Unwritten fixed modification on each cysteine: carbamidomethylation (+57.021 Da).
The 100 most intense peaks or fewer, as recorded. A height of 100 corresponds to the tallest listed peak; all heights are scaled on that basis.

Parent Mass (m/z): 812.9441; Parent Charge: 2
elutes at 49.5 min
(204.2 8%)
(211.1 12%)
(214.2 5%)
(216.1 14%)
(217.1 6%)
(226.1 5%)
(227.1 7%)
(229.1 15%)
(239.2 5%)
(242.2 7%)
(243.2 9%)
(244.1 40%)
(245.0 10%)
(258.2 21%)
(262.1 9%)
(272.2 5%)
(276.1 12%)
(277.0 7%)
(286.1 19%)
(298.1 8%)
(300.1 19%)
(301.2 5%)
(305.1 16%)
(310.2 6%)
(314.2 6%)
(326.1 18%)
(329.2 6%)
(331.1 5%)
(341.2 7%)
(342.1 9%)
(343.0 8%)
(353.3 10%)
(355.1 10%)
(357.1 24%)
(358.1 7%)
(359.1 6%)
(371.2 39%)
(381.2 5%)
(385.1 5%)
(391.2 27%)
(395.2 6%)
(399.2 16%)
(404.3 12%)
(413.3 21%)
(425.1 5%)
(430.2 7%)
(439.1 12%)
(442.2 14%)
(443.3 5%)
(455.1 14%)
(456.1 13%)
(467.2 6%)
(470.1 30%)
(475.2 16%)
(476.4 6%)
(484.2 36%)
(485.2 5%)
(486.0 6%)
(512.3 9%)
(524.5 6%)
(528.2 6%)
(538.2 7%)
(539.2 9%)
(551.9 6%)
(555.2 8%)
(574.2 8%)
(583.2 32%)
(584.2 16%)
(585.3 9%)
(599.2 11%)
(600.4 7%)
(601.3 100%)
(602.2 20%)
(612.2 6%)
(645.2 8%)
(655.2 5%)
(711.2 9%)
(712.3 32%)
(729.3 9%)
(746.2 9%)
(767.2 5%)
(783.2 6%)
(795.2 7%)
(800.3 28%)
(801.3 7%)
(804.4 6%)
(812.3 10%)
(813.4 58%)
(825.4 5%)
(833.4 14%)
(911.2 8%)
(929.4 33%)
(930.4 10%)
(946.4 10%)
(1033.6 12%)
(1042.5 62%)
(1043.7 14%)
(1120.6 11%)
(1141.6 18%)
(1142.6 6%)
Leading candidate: AIIDAVLEAQPIDEK 99%
Formula: C72H121N17O25
Calculated monoisotopic mass: 1623.8720 Da
Precursor mass error: +1.0 ppm
Bonds covered: 10 of 14
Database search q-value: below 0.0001
Protein: 2,3-diketo-5-methylthiopentyl-1-phosphate enolase (mtnW, O31666)
Residues: 371-385
Order not fixed by the main ion series: A1-I3, P11-I12, E14-K15
Interpreted peaks:
601.3	y5
1042.5	y9
484.2	b5
929.4	y8
583.2	b6
800.3	y7
391.2	y3
413.3	b4
602.2	y5 isotope
1141.6	y10
1043.7	y9 isotope
276.1	y2
930.4	y8 isotope
729.3	y6
298.1	b3
801.3	y7 isotope
1142.6	y10 isotope
395.2	b4-H2O
485.2	b5 isotope
825.4	b8

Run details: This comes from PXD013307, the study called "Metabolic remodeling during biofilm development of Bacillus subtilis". Sample: Bacillus subtilis subsp. subtilis NCIB 3610 = ATCC 6051 = DSM 10. Recorded for this sample: strain: NCIB 3610; material: pellicle biofilm cells; time: 28 h. Peptides were generated by digestion with trypsin. Frag. method: HCD. Fragment tolerance: 0.5 m/z.